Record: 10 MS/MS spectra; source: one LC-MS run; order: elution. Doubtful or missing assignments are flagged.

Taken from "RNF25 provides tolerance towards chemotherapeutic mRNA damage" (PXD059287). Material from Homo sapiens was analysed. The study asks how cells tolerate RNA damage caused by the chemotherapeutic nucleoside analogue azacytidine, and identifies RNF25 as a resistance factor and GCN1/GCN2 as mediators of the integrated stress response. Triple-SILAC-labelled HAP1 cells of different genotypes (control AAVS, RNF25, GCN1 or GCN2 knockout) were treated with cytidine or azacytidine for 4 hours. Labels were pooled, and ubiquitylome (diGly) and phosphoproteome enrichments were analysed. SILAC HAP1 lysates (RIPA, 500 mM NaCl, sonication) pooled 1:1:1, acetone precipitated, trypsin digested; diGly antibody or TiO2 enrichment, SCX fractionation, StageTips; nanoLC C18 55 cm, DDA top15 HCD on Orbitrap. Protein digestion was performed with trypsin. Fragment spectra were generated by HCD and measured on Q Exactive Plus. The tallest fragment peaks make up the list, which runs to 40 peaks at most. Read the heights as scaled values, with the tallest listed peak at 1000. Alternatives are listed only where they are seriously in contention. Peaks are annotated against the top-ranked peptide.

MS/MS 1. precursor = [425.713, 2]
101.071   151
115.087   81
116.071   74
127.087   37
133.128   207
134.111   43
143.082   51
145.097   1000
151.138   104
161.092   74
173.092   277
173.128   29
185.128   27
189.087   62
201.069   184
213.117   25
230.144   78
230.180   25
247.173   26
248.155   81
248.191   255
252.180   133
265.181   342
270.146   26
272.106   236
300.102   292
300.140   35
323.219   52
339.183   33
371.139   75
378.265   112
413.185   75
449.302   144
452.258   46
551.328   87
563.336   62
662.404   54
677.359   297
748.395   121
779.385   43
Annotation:
- y2, 252.180
- y3, 323.219
- y4, 452.258
- y5, 551.328
- y6, 779.385
- b2, 300.102
- a2, 272.106
Proposed peptide: AC[+125.0477]VEAPK[+8.0142]
Confidence: 0.85
Next best: n/a
Protein's organism: Homo sapiens

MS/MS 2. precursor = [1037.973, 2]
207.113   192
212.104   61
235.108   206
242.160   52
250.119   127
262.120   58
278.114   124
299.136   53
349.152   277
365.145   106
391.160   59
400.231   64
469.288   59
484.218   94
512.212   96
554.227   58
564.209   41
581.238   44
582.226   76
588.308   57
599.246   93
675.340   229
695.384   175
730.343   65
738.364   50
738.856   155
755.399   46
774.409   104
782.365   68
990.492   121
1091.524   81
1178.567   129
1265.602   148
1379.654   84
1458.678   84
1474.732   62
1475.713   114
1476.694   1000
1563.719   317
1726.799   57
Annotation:
- y2, 242.160
- y4, 400.231
- y6, 588.308
- y7, 675.340
- y8, 774.409
- y10, 990.492
- y11, 1091.524
- y12, 1178.567
- y13, 1265.602
- y14, 1379.654
- y15, 1476.694
- y15^2, 738.856
- y16, 1563.719
- y16^2, 782.365
- y17, 1726.799
- b2, 235.108
- b3, 349.152
- b4, 512.212
- b5, 599.246
- y15-H2O, 1458.678
- y15-NH3^2, 730.343
- b5-H2O, 581.238
- b5-NH3, 582.226
- a2, 207.113
- a4, 484.218
- int PN, 212.104
- int NY-CO, 250.119
- int FN, 262.120
- int NY, 278.114
- int SPN, 299.136
- int NYS, 365.145
Proposed peptide: SFNYSPNSSTSEVSSTSASK(+8)
Confidence: 0.99
Next best: n/a
Modified residues: a heavy SILAC label on K20 | Chemical formula: C79[13C]6H131N21[15N]2O37 | Monoisotopic mass: 2073.9218 Da | Protein's organism: Homo sapiens | Residues whose order the peaks leave open: S1-F2, S11-E12, S15-T16, S17-A18, S19-K20

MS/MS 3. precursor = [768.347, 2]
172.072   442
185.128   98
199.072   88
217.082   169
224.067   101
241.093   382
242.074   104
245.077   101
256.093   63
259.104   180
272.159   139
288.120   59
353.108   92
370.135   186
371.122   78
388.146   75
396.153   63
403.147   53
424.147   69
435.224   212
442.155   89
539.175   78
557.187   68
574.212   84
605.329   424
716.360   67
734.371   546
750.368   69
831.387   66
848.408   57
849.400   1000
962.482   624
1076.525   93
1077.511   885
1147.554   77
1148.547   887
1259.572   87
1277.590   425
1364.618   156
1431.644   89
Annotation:
- y1, 185.128
- y2, 272.159
- y3, 435.224
- y5, 605.329
- y6, 734.371
- y7, 849.400
- y8, 962.482
- y9, 1077.511
- y10, 1148.547
- y11, 1277.590
- y12, 1364.618
- b2, 172.072
- b3, 259.104
- b4, 388.146
- b6, 574.212
- y6-H2O, 716.360
- y7-H2O, 831.387
- y11-H2O, 1259.572
- b3-H2O, 241.093
- b4-H2O, 370.135
- b4-NH3, 371.122
- b5-NH3, 442.155
- b6-NH3, 557.187
- int SE-H2O, 199.072
- int SE, 217.082
- int DE, 245.077
- int SEA, 288.120
- int SEAD, 403.147
Proposed peptide: NGSEADIDEGLYSR(+10)
Confidence: 0.99
Next best: n/a
Modified residues: a heavy SILAC label on R14 | Chemical formula: C56[13C]6H96N14[15N]4O27 | Monoisotopic mass: 1534.6775 Da | Protein's organism: Homo sapiens | Residues whose order the peaks leave open: N1-G2, G10-L11

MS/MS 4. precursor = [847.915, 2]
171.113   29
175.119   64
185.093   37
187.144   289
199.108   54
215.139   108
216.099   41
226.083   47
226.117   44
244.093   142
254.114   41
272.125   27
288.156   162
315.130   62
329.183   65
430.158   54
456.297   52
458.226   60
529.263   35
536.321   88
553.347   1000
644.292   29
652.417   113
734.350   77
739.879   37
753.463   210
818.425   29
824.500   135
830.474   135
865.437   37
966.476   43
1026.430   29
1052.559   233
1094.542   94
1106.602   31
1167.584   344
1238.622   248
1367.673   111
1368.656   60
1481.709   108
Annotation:
- y8, 865.437
- y9, 966.476
- y11, 1094.542
- y15^2, 739.879
Proposed peptide: TDPSSLGATSASFNFGK(+8)
Confidence: 0.75
Next best: n/a

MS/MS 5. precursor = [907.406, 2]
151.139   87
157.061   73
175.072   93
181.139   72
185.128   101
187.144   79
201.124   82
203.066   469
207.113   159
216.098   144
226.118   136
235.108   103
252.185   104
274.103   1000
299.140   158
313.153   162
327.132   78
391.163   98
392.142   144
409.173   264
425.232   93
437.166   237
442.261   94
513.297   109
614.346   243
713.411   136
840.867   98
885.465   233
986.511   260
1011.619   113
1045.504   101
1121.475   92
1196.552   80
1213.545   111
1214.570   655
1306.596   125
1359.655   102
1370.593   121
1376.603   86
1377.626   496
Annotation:
- y3, 442.261
- y4, 513.297
- y5, 614.346
- y6, 713.411
- y8, 885.465
- y9, 986.511
- y10, 1214.570
- y11, 1377.626
- b2, 203.066
- b3, 274.103
- b4, 437.166
- y3-NH3, 425.232
- y10-H2O, 1196.552
- a2, 175.072
- a4, 409.173
- int VT, 201.124
- int AY-CO, 207.113
- int AY, 235.108
Proposed peptide: SDAYYC[+125.0477]TGDVTAWTK[+8.0142]
Confidence: 0.90
Next best: n/a
Protein's organism: Homo sapiens

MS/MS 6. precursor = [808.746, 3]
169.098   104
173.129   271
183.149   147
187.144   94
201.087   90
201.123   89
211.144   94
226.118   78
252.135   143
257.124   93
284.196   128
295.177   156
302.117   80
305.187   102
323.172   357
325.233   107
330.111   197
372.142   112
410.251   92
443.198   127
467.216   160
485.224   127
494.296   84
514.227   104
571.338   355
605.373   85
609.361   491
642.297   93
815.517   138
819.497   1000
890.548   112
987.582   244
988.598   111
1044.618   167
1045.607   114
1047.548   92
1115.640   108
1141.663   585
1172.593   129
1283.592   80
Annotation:
- y2, 284.196
- y5, 609.361
- y5^2, 305.187
- y7, 819.497
- y7^2, 410.251
- y8, 890.548
- y9, 987.582
- y9^2, 494.296
- y10, 1044.618
- y11, 1141.663
- y11^2, 571.338
- b2, 330.111
- b3, 443.198
- b4, 514.227
- b5, 642.297
- b12, 1283.592
- a2, 302.117
- int PA, 169.098
- int PI-CO, 183.149
- int AE, 201.087
- int PI, 211.144
- int GPA, 226.118
- int PGP, 252.135
- int QQ, 257.124
- int PGPA, 323.172
Proposed peptide: TC[+125.0477]IAQQQGGAAEPGPAPIPVEVR[+10.0083]
Confidence: 0.90
Next best: n/a
Protein's organism: Homo sapiens

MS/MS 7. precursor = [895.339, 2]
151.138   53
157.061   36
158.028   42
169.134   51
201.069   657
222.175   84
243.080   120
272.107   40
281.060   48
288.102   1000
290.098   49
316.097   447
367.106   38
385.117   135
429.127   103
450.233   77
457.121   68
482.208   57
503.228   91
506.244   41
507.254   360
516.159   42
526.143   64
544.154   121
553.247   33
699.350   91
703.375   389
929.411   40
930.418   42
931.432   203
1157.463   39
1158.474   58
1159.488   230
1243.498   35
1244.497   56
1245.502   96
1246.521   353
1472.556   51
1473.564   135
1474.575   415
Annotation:
- y1, 151.138
- y2, 222.175
- y3, 450.233
- y4, 507.254
- y6, 703.375
- y7, 931.432
- y8, 1159.488
- y9, 1246.521
- y10, 1474.575
- b2, 316.097
- b3, 544.154
- b3-H2O, 526.143
- a2, 288.102
- a3, 516.159
- int C[+125.0477]C[+125.0477]-CO, 429.127
- int C[+125.0477]C[+125.0477], 457.121
- int C[+125.0477]PVG, 482.208
- int PVGC[+125.0477]A, 553.247
Proposed peptide: SC[+125.0477]C[+125.0477]SC[+125.0477]C[+125.0477]PVGC[+125.0477]AK[+4.0251]
Confidence: 0.90
Next best: n/a

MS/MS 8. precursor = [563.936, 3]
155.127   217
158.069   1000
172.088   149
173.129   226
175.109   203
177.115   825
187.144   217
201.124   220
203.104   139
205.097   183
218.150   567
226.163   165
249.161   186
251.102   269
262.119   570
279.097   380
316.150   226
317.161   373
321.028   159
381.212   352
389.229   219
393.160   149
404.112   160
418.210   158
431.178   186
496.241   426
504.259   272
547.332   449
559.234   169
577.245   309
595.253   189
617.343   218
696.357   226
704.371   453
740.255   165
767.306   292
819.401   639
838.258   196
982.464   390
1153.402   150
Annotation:
- y1, 155.127
- y2, 226.163
- y3, 389.229
- y4, 504.259
- y5, 617.343
- y6, 704.371
- y7, 819.401
- y8, 982.464
- b2, 203.104
- b6, 595.253
- b6-H2O, 577.245
- a2, 175.109
- int GFG, 262.119
- int DSL, 316.150
- int GFGM, 393.160
- int DSLD, 431.178
Proposed peptide: TTGFGMIYDSLDYAK(+8)
Confidence: 0.99
Next best: n/a
Modified residues: a heavy SILAC label on K15 | Chemical formula: C70[13C]6H112N14[15N]2O25S | Monoisotopic mass: 1688.7847 Da | Protein's organism: Homo sapiens | Residues whose order the peaks leave open: G3-M6

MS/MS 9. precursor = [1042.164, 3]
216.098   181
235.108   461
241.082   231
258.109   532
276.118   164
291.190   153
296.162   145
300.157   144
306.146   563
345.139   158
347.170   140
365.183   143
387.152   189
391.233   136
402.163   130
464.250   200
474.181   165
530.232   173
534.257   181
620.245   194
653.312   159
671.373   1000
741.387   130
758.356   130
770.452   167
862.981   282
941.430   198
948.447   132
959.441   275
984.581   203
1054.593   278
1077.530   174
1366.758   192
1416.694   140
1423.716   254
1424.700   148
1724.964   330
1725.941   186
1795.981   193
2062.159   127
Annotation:
- y2, 276.118
- y5, 620.245
- b2, 235.108
- b3, 306.146
- b5, 534.257
- b9, 948.447
- b26^2, 1424.700
- y2-H2O, 258.109
- y3-H2O, 387.152
- int AID, 300.157
- int SQE, 345.139
- int SQEE, 474.181
Proposed peptide: YAAIDPSMVSAEELEVQ(deam)K(gg)GSLGISQEEQ as its M+1 isotope
Confidence: 0.35
Next best: YAAIDPSMVSAEELEVQK(gg)GSLGISQEEQ as its M+2 isotope, probability 0.20

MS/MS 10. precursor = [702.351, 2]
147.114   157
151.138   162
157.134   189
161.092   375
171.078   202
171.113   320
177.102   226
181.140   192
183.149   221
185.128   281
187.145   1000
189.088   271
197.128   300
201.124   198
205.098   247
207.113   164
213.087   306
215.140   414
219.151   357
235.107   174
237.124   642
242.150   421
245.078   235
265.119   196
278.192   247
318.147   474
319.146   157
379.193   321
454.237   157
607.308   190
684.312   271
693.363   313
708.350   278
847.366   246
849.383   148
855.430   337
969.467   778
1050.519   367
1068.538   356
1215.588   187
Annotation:
- y1, 151.138
- y2, 379.193
- y4, 607.308
- y5, 708.350
- y6, 855.430
- y7, 969.467
- y8, 1068.538
- b2, 189.088
- y8-H2O, 1050.519
- b2-H2O, 171.078
- b3-H2O, 318.147
- a2, 161.092
Proposed peptide: TSFVNFTDIC[+125.0477]K[+4.0251]
Confidence: 0.90
Next best: n/a
Protein's organism: Homo sapiens